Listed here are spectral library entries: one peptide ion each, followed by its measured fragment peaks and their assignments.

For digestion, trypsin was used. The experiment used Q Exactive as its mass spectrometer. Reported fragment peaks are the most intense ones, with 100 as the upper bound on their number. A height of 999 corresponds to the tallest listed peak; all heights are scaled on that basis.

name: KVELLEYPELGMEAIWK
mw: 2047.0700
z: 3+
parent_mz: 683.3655
peakList:
  - peak_mz: 143.118
    RelativeIntensity: 48
    label: "internal-LG-CO"
  - peak_mz: 145.111
    RelativeIntensity: 35
  - peak_mz: 147.113
    RelativeIntensity: 250
    label: "y1"
  - peak_mz: 153.332
    RelativeIntensity: 41
  - peak_mz: 159.051
    RelativeIntensity: 40
  - peak_mz: 159.079
    RelativeIntensity: 48
  - peak_mz: 159.092
    RelativeIntensity: 277
    label: "Imm-W"
  - peak_mz: 167.056
    RelativeIntensity: 75
  - peak_mz: 171.113
    RelativeIntensity: 48
    label: "internal-LG"
  - peak_mz: 173.129
    RelativeIntensity: 107
  - peak_mz: 183.149
    RelativeIntensity: 106
  - peak_mz: 186.337
    RelativeIntensity: 44
  - peak_mz: 187.108
    RelativeIntensity: 221
  - peak_mz: 187.144
    RelativeIntensity: 123
  - peak_mz: 189.070
    RelativeIntensity: 62
    label: "internal-GM"
  - peak_mz: 197.128
    RelativeIntensity: 83
  - peak_mz: 199.107
    RelativeIntensity: 418
    label: "internal-PE-CO"
  - peak_mz: 199.181
    RelativeIntensity: 84
  - peak_mz: 201.087
    RelativeIntensity: 71
    label: "internal-EA"
  - peak_mz: 201.123
    RelativeIntensity: 137
    label: "internal-VE-CO"
  - peak_mz: 203.104
    RelativeIntensity: 58
  - peak_mz: 211.145
    RelativeIntensity: 75
    label: "b2-NH3"
  - peak_mz: 214.155
    RelativeIntensity: 50
  - peak_mz: 215.140
    RelativeIntensity: 131
    label: "internal-EL-CO"
  - peak_mz: 225.043
    RelativeIntensity: 244
  - peak_mz: 227.102
    RelativeIntensity: 793
    label: "internal-PE"
  - peak_mz: 229.119
    RelativeIntensity: 92
    label: "internal-VE"
  - peak_mz: 239.095
    RelativeIntensity: 373
  - peak_mz: 243.133
    RelativeIntensity: 85
    label: "internal-EL"
  - peak_mz: 247.147
    RelativeIntensity: 66
  - peak_mz: 262.120
    RelativeIntensity: 70
  - peak_mz: 285.013
    RelativeIntensity: 51
  - peak_mz: 299.063
    RelativeIntensity: 275
  - peak_mz: 311.172
    RelativeIntensity: 73
  - peak_mz: 316.164
    RelativeIntensity: 57
    label: "y2-NH3"
  - peak_mz: 318.111
    RelativeIntensity: 65
    label: "internal-GME"
  - peak_mz: 332.129
    RelativeIntensity: 85
    label: "internal-MEA"
  - peak_mz: 333.155
    RelativeIntensity: 50
  - peak_mz: 333.192
    RelativeIntensity: 532
    label: "y2"
  - peak_mz: 340.188
    RelativeIntensity: 221
    label: "b3-NH3"
  - peak_mz: 355.069
    RelativeIntensity: 559
  - peak_mz: 357.215
    RelativeIntensity: 107
    label: "b3"
  - peak_mz: 359.028
    RelativeIntensity: 999
  - peak_mz: 367.422
    RelativeIntensity: 58
  - peak_mz: 389.149
    RelativeIntensity: 140
    label: "internal-GMEA"
  - peak_mz: 418.999
    RelativeIntensity: 71
  - peak_mz: 429.088
    RelativeIntensity: 673
  - peak_mz: 502.231
    RelativeIntensity: 89
  - peak_mz: 517.313
    RelativeIntensity: 125
    label: "y4"
  - peak_mz: 583.388
    RelativeIntensity: 217
    label: "b5"
  - peak_mz: 599.343
    RelativeIntensity: 78
  - peak_mz: 646.353
    RelativeIntensity: 147
    label: "y5"
  - peak_mz: 712.426
    RelativeIntensity: 526
    label: "b6"
  - peak_mz: 730.349
    RelativeIntensity: 75
  - peak_mz: 749.266
    RelativeIntensity: 70
  - peak_mz: 777.395
    RelativeIntensity: 91
    label: "y6"
  - peak_mz: 800.186
    RelativeIntensity: 78
  - peak_mz: 834.416
    RelativeIntensity: 782
    label: "y7"
  - peak_mz: 875.486
    RelativeIntensity: 719
    label: "b7"
  - peak_mz: 877.476
    RelativeIntensity: 96
  - peak_mz: 938.309
    RelativeIntensity: 77
  - peak_mz: 947.501
    RelativeIntensity: 405
    label: "y8"
  - peak_mz: 1076.549
    RelativeIntensity: 251
    label: "y9"
  - peak_mz: 1101.579
    RelativeIntensity: 339
    label: "b9"
  - peak_mz: 1173.589
    RelativeIntensity: 101
    label: "y10"
  - peak_mz: 1174.596
    RelativeIntensity: 120
    label: "y10 isotope"
  - peak_mz: 1257.859
    RelativeIntensity: 85
  - peak_mz: 2099.675
    RelativeIntensity: 120
Confidence in the match: high